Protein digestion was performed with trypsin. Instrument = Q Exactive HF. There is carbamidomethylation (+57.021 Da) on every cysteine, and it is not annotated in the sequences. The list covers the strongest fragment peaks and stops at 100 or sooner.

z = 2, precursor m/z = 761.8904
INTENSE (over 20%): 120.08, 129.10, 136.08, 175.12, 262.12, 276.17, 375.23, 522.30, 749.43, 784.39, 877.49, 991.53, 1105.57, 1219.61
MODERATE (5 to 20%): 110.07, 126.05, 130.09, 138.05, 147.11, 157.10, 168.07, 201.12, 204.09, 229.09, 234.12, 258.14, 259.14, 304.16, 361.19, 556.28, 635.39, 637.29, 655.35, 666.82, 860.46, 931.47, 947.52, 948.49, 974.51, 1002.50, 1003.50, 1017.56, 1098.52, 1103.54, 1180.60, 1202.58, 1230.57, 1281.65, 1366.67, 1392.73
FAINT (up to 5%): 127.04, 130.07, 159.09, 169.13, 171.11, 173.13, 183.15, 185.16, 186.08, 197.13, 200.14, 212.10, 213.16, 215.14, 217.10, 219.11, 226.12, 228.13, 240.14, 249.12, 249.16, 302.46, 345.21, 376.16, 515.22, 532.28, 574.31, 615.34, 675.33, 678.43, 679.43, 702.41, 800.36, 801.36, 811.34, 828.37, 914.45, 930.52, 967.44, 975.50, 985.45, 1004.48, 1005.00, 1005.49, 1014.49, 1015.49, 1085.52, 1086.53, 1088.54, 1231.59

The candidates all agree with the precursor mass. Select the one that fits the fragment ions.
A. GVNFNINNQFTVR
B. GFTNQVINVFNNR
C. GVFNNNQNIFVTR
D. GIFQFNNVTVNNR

Choose C, GVFNNNQNIFVTR.

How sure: 99%
Ion assignments:
mz,ion
120.08,imm. F
522.30,y4+
129.10,a2+
276.17,y2+
749.43,y6+
375.23,y3+
991.53,y8+
175.12,y1+
1105.57,y9+
877.49,y7+
262.12,int. FN
1219.61,y10+
635.39,y5+
157.10,b2+
974.51,y8-NH3+
234.12,int. FN-CO
1202.58,y10-NH3+
259.14,y2-NH3+
304.16,b3+
229.09,int. NN
1366.67,y11+
860.46,y7-NH3+
361.19,int. VFN
201.12,int. VT
200.14,int. NI-CO
675.33,y11-NH3++
173.13,int. VT-CO
376.16,int. FNN
228.13,int. NI
515.22,b5-NH3+